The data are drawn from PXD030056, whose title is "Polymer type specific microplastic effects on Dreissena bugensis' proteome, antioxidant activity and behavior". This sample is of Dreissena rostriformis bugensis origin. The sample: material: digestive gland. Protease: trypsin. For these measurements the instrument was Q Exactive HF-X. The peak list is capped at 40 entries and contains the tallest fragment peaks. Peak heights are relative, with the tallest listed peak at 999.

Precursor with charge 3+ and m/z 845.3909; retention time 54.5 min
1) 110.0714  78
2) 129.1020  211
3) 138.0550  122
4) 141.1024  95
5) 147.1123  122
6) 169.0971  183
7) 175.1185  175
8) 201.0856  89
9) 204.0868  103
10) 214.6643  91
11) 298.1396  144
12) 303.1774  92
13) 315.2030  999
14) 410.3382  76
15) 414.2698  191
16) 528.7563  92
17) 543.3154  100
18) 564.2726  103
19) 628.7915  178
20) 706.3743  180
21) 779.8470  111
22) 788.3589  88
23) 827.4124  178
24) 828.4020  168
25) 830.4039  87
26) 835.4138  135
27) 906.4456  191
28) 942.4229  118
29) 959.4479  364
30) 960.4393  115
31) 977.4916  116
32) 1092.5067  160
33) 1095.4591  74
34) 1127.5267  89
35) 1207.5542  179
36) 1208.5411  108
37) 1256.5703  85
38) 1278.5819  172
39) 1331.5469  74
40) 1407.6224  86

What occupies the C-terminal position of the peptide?
K, that is, lysine.

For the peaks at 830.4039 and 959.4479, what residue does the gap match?
For a gap of 129.0440, the match is glutamate (E), with residue mass 129.0426.

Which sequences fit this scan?
* KTDKNAGDEPAEADDAAEYEVPAK [0.99]

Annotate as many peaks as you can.
147.1123 = y1, 315.2030 = y3, 414.2698 = y4, 543.3154 = y5, 706.3743 = y6, 835.4138 = y7, 906.4456 = y8, 977.4916 = y9, 1092.5067 = y10, 1207.5542 = y11, 1278.5819 = y12, 1407.6224 = y13, 788.3589 = y15++, 830.4039 = b8, 959.4479 = b9, 528.7563 = b10++, 1127.5267 = b11, 564.2726 = b11++, 1256.5703 = b12, 628.7915 = b12++, 129.1020 = y1-H2O, 779.8470 = y15-NH3++, 942.4229 = b9-NH3, 141.1024 = int. PA-CO, 169.0971 = int. PA, 201.0856 = int. AE, 298.1396 = int. EPA

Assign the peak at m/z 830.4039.
What appears at m/z 830.4039 is b8, namely the first 8 residues (KTDKNAGD), charge 1+.